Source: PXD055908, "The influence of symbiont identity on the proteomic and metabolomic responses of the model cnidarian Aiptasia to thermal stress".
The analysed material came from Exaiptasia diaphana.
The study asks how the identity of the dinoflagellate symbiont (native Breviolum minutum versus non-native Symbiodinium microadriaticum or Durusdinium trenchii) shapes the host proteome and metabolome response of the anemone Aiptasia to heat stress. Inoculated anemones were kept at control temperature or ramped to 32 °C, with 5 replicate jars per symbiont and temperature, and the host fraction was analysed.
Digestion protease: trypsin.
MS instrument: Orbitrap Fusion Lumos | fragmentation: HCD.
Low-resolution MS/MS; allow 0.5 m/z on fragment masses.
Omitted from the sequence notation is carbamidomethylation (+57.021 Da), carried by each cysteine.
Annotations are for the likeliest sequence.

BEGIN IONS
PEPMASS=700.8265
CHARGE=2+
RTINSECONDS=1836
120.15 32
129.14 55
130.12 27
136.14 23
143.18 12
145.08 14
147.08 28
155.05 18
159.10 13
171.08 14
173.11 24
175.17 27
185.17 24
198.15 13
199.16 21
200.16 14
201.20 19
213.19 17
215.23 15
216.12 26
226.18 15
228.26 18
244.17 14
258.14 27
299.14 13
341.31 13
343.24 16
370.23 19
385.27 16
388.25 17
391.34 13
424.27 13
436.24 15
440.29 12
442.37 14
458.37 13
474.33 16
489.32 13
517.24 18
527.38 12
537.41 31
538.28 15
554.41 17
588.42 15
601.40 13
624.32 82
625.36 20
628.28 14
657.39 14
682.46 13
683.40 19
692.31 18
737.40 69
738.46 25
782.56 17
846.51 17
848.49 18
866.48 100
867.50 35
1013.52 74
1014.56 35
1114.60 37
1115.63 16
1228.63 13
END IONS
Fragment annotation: y(1) +R = 175.17 | y(3) +CT = 436.24 | y(4) +T = 537.41 | y(5) +S = 624.32 | y(6) +I = 737.40 | y(7) +E = 866.48 | y(8) +F = 1013.52 | y(9) +T = 1114.60 | y(10) +N = 1228.63 | b(2) +AT = 173.11 | b(4) +NT = 388.25 | b(2)-18 = 155.05 | b(4)-18 = 370.23 | b(5)-18 = 517.24 | b(8)-18 = 846.51 | a(2) = 145.08 | immonium F = 120.15 | y(5) iso1 = 625.36 | y(6) iso1 = 738.46 | y(7) iso1 = 867.50 | y(8) iso1 = 1014.56 | y(9) iso1 = 1115.63
Potential peptides:
1. ATNTFEISTCTR	almost certain
Mods: only the fixed ones
Monoisotopic mass: 1399.6402 Da
Mass error: -1.2 ppm
Explained intensity: 50%
Bonds covered: 9 of 11
From protein: Uncharacterized protein (A0A913XXG3)
Species: Exaiptasia diaphana
Precursor neutral mass: 1399.638 Da